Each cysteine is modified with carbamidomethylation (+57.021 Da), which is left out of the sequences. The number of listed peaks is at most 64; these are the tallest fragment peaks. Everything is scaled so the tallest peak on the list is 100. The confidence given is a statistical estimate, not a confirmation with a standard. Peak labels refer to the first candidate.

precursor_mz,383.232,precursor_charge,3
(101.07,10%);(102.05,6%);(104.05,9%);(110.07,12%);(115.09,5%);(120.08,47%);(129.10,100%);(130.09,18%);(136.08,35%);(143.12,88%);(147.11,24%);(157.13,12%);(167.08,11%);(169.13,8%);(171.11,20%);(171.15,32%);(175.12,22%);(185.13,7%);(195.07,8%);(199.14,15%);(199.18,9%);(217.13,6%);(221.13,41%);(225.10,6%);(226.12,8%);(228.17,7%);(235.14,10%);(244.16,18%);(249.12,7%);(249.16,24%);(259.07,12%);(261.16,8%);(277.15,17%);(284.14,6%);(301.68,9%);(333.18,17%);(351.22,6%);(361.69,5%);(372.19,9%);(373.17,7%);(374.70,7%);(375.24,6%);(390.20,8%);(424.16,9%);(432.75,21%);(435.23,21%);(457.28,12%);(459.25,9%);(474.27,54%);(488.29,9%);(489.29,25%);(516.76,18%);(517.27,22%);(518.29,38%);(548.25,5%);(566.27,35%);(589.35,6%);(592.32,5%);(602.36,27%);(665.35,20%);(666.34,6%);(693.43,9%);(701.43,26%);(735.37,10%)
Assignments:
immonium Y	136.08
a2	143.12
b2	171.11
y1	175.12
y5++	301.68
y6++	351.22
y7++	432.75
y4	474.27
y8++	489.29
y5	602.36
y6	701.43
Likeliest peptide: GILYVKPTTR (confidence 99%)
Calculated monoisotopic mass: 1146.6761 Da
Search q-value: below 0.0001
Observed mass: 1146.674 Da

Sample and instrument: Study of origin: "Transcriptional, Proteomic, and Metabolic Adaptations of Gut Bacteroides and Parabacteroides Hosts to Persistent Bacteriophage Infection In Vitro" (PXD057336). Peptides were produced with trypsin as the protease. Tandem mass spectra were obtained on Orbitrap Exploris 480 by means of HCD fragmentation.